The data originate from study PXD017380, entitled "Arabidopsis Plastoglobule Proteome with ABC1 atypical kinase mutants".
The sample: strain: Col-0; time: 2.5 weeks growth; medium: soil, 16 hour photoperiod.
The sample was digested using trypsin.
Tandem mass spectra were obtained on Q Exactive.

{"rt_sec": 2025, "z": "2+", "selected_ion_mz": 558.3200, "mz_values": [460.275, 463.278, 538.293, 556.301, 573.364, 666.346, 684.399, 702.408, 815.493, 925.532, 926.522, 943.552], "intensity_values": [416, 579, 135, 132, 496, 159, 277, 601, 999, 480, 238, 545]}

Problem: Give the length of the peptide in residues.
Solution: Number of residues: 10.

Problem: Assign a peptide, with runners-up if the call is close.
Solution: TAQLQ(deam)LAEIK [99%]

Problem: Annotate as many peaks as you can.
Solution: 460.275 -> y4, 573.364 -> y5, 702.408 -> y6, 815.493 -> y7, 943.552 -> y8, 684.399 -> y6-H2O, 926.522 -> y8-NH3, 463.278 -> y8-H2O^2

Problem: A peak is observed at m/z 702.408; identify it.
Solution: m/z 702.408: y6, the last 6 residues (QLAEIK), charge 1+.

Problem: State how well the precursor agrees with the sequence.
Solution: Calculation gives m/z 558.3190, hence an error of +1.8 ppm.